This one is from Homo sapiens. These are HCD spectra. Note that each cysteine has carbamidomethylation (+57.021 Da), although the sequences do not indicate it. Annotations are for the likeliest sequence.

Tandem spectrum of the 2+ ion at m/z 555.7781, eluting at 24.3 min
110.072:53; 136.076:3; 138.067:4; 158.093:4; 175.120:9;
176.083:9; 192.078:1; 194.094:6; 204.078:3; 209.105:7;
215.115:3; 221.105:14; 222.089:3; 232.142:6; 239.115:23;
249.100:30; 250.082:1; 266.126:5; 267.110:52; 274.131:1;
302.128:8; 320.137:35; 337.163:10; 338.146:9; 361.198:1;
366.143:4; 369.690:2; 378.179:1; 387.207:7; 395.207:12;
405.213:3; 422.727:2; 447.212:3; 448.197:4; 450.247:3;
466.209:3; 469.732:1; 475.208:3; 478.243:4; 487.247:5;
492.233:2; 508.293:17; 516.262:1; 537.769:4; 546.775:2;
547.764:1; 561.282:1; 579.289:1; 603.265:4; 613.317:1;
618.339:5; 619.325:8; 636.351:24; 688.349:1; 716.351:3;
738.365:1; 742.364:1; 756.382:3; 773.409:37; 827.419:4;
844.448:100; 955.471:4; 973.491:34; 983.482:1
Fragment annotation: 175.12 [y1 +R], 232.14 [y2 +G], 395.21 [y3 +Y], 508.29 [y4 +L], 636.35 [y5 +Q], 773.41 [y6 +H], 387.21 [y6(2+)], 844.45 [y7 +A], 422.73 [y7(2+)], 973.49 [y8 +E], 487.25 [y8(2+)], 267.11 [b2 +HE], 338.15 [b3 +A], 475.21 [b4 +H], 603.27 [b5 +Q], 716.35 [b6 +L], 158.09 [y1-NH3], 215.12 [y2-NH3], 378.18 [y3-NH3], 619.33 [y5-NH3], 756.38 [y6-NH3], 827.42 [y7-NH3], 955.47 [y8-H2O], 478.24 [y8-H2O(2+)], 249.10 [b2-H2O], 320.14 [b3-H2O], 239.12 [a2], 447.21 [a4], 546.78 [precursor-H2O(2+)], 209.11 [int. AH], 266.13 [int. HQ], 337.16 [int. AHQ], 405.21 [int. QLY], 450.25 [int. AHQL], 466.21 [int. EAHQ], 110.07 [imm H], 136.08 [imm Y]
Sequence: HEAHQLYGR
Confidence in the match: very high, 99%
Other contenders: none in contention
Backbone bonds with an ion: 8 of 8 | Protein match: Glutathione hydrolase 7 (GGT7, Q9UJ14) | Protein positions: 240-248 | Precursor neutral mass: 1109.542 Da | Residues whose order the peaks leave open: none